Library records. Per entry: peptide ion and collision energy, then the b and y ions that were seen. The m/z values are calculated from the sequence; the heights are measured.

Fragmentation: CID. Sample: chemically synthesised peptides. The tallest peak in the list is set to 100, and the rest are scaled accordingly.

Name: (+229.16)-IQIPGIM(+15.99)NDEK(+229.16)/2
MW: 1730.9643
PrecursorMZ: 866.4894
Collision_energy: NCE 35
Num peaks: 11
343.254 15 b1
376.276 15 y1
471.313 69 b2
505.318 46 y2
574.795 8 y8^2+
584.397 85 b3
851.555 8 b6
1148.582 100 y8
1227.661 23 b9
1261.666 8 y9
1389.724 8 y10

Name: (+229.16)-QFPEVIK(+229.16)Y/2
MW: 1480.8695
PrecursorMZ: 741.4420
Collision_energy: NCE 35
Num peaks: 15
358.229 32 b1
489.297 3 y6^2+
505.297 31 b2
539.339 17 y2
562.831 2 y7^2+
602.350 2 b3
650.905 100 b7^2+
652.423 14 y3
731.393 20 b4
751.492 8 y4
830.461 8 b5
880.534 3 y5
943.545 11 b6
977.587 63 y6
1124.655 29 y7

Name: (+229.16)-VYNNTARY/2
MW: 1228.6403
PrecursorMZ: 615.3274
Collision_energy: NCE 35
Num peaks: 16
182.081 2 y1
312.659 2 y5^2+
329.239 37 b1
338.182 5 y2
409.219 9 y3
451.212 16 y7^2+
492.302 17 b2
510.267 22 y4
524.790 100 b7^2+
624.310 5 y5
720.388 30 b4
738.353 18 y6
821.435 28 b5
892.473 36 b6
901.416 76 y7
1048.574 1 b7

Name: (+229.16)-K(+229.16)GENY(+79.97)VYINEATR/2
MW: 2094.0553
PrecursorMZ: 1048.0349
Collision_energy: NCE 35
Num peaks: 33
347.204 20 y3
433.722 1 y7^2+
476.246 16 y4
587.428 100 b1
590.289 40 y5
604.771 2 y9^2+
615.320 13 b6^2+
644.450 22 b2
661.792 1 y10^2+
696.852 18 b7^2+
703.373 26 y6
753.394 17 b8^2+
754.825 6 y12^2+
773.492 73 b3
810.415 14 b9^2+
866.437 54 y7
874.937 10 b10^2+
887.535 50 b4
910.455 7 b11^2+
960.979 43 b12^2+
965.505 16 y8
1130.565 16 b5
1208.535 17 y9
1229.633 29 b6
1322.578 43 y10
1392.697 27 b7
1451.620 1 y11
1505.781 33 b8
1508.642 63 y12
1619.823 12 b9
1748.866 16 b10
1819.903 4 b11
1920.951 11 b12

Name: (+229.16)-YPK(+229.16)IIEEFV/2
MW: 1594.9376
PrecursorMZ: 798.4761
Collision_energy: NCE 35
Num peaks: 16
393.234 21 b1
394.197 3 y3
480.818 15 b4^2+
523.240 6 y4
537.360 21 b5^2+
601.881 39 b6^2+
666.402 100 b7^2+
739.937 87 b8^2+
749.408 32 y6
847.544 2 b3
960.628 3 b4
1073.712 4 b5
1106.666 1 y7
1202.755 5 b6
1203.719 44 y8
1331.797 2 b7

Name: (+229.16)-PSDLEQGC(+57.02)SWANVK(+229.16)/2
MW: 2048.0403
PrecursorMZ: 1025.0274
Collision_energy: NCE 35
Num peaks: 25
376.276 28 y1
414.255 7 b2
475.344 14 y2
529.282 100 b3
589.387 24 y3
642.366 20 b4
660.424 25 y4
771.409 47 b5
846.503 16 y5
899.467 32 b6
933.536 20 y6
956.489 13 b7
1093.566 11 y7
1116.519 16 b8
1150.588 38 y8
1203.551 14 b9
1278.646 26 y9
1389.631 15 b10
1407.689 16 y10
1460.668 18 b11
1520.773 57 y11
1574.711 20 b12
1635.800 5 y12
1673.779 21 b13
1722.832 3 y13

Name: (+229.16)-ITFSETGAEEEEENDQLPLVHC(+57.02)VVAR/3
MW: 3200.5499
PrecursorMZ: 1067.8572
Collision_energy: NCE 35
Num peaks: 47
343.254 5 b1
345.224 2 y3
371.195 4 y6^2+
444.293 4 y4
525.797 14 y9^2+
582.340 5 y10^2+
591.370 5 b3
604.324 16 y5
646.369 4 y11^2+
678.402 5 b4
703.882 4 y12^2+
741.382 47 y6
760.904 4 y13^2+
807.445 19 b5
825.425 4 y14^2+
840.451 21 y7
889.946 14 y15^2+
908.493 16 b6
953.535 9 y8
954.468 7 y16^2+
965.514 18 b7
1018.989 4 y17^2+
1036.551 53 b8
1050.588 100 y9
1147.540 5 y20^2+
1163.672 16 y10
1165.594 25 b9
1198.063 4 y21^2+
1262.585 2 y22^2+
1291.730 9 y11
1294.636 19 b10
1299.624 11 b21^2+
1306.101 2 y23^2+
1379.635 7 y24^2+
1406.757 7 y12
1423.679 16 b11
1429.174 7 b23^2+
1430.159 7 y25^2+
1478.708 11 b24^2+
1514.226 4 b25^2+
1520.800 4 y13
1552.722 9 b12
1649.843 4 y14
1681.764 7 b13
1778.885 2 y15
1795.807 2 b14
1910.834 9 b15

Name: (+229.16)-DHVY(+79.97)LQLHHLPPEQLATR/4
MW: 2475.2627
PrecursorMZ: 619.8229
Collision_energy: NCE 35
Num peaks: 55
230.648 7 y4^2+
291.166 1 b3^2+
294.677 1 y5^2+
345.197 3 b1
347.204 4 y3
359.198 3 y6^2+
387.884 1 y10^3+
407.725 7 y7^2+
412.681 7 b4^2+
433.570 1 y11^3+
439.218 1 b8^3+
456.251 100 y8^2+
460.288 6 y4
469.223 4 b5^2+
471.265 3 y12^3+
482.256 10 b2
484.904 44 b9^3+
512.793 2 y9^2+
513.951 24 y13^3+
522.599 49 b10^3+
533.252 8 b6^2+
551.646 3 y14^3+
554.950 12 b11^3+
581.324 8 b3
587.301 17 b12^3+
588.346 21 y5
589.794 15 b7^2+
630.315 5 b13^3+
632.656 3 y15^3+
649.852 3 y11^2+
658.323 17 b8^2+
665.679 7 y16^3+
673.001 10 b14^3+
706.394 3 y12^2+
710.696 3 b15^3+
711.365 5 y17^3+
717.389 7 y6
726.853 39 b9^2+
734.375 6 b16^3+
770.423 5 y13^2+
783.395 72 b10^2+
814.442 13 y7
826.965 3 y14^2+
831.921 3 b11^2+
880.448 2 b12^2+
911.495 37 y8
937.438 1 b5
944.969 3 b13^2+
948.480 3 y15^2+
998.014 5 y16^2+
1008.998 1 b14^2+
1024.579 2 y9
1065.497 3 b6
1066.544 2 y17^2+
1178.581 2 b7

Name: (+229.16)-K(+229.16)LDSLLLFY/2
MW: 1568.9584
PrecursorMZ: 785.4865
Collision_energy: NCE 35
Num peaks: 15
329.150 3 y2
442.234 2 y3
451.789 4 b4^2+
508.331 18 b5^2+
564.873 67 b6^2+
587.428 2 b1
621.415 100 b7^2+
668.402 2 y5
694.950 89 b8^2+
700.512 2 b2
755.434 2 y6
815.539 6 b3
1015.655 2 b5
1128.739 7 b6
1241.823 8 b7